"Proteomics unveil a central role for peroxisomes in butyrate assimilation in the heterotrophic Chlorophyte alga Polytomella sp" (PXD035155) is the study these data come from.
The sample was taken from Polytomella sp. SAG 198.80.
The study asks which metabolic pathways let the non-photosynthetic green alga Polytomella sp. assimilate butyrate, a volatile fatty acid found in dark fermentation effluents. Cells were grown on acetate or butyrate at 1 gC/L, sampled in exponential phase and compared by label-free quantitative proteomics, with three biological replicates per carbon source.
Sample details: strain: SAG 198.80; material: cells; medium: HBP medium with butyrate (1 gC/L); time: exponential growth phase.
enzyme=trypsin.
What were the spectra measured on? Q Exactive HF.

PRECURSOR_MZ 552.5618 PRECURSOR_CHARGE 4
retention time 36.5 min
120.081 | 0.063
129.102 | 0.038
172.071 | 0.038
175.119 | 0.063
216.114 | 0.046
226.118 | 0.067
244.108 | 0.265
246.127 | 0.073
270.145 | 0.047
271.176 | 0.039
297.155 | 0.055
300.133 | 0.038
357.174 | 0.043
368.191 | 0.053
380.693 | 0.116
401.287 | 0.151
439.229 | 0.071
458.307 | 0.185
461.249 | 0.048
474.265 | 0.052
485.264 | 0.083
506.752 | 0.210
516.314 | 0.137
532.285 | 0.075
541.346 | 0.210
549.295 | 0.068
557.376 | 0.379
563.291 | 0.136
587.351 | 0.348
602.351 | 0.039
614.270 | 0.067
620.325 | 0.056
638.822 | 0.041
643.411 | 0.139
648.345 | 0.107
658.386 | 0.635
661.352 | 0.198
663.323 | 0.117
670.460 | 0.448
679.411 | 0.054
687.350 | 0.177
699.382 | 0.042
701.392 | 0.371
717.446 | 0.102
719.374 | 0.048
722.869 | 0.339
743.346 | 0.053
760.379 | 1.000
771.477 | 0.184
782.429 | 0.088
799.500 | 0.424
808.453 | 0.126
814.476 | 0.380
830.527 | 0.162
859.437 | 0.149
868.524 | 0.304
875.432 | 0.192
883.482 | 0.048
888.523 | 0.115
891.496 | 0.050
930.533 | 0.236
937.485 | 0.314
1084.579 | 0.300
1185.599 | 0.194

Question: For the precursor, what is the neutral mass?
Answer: 2206.218 Da, the result of (m/z minus 1.00728) times 4.

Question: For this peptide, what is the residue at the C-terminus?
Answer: R = arginine.

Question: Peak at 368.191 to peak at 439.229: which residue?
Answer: A gap of 71.038 fits alanine (A), residue mass 71.037.

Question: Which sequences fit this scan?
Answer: PGAAAATPTHHLLTPLAADLLR [high]

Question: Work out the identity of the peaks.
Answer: [(658.386, "y6+"), (587.351, "y5+"), (868.524, "y8+"), (506.752, "b11++"), (661.352, "b14-H2O++"), (875.432, "b10+"), (771.477, "y7+"), (401.287, "y3+"), (516.314, "y4+"), (563.291, "b12++"), (439.229, "b6+"), (226.118, "b3+"), (175.119, "y1+"), (297.155, "b4+"), (368.191, "b5+"), (270.145, "internal ATP"), (271.176, "y2-NH3+")]